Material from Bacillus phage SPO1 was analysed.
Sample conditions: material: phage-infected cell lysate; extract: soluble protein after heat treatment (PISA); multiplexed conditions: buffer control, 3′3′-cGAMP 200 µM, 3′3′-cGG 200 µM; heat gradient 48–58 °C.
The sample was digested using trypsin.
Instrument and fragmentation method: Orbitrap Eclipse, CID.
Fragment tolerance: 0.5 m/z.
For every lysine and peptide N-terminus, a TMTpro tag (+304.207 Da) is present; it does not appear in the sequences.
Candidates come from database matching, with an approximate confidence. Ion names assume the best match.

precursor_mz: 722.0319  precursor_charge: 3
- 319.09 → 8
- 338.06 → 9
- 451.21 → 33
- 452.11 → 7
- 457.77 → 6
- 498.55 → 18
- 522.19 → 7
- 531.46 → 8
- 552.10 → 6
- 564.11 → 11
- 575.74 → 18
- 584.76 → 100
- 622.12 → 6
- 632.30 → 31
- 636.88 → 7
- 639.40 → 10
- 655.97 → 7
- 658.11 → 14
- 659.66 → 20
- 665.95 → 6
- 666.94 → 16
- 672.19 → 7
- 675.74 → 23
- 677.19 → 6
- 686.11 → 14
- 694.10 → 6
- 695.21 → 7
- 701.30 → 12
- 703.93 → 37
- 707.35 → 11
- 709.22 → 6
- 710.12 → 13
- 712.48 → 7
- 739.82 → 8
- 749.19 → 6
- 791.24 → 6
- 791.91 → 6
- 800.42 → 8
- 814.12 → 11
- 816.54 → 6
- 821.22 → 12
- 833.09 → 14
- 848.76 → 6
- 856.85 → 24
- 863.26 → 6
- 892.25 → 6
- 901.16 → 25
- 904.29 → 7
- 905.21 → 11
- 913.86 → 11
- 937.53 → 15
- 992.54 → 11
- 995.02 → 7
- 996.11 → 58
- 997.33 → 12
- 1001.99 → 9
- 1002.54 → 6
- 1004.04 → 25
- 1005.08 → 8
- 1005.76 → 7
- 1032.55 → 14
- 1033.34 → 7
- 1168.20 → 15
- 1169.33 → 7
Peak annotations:
m/z 338.06: y2
m/z 552.10: y4
m/z 666.94: y5
m/z 814.12: y6
m/z 901.16: y7
m/z 1168.20: y10
m/z 584.76: y10++
m/z 665.95: y11++
m/z 833.09: b5
m/z 996.11: b6
m/z 632.30: b9++
m/z 675.74: b10++
m/z 749.19: b11++
m/z 913.86: b14++
m/z 451.21: y7++ or y3
m/z 498.55: y8-H2O++ or b6++
m/z 575.74: b8++ or y10-H2O++
m/z 1169.33: y10 iso1
Peptide: ALNDDYPGLSFDTIYR
Probability correct: 99%
Calculated monoisotopic mass: 2163.0809 Da; Explained intensity: 47%; Bonds covered: 7 of 15; Neutral mass: 2163.074 Da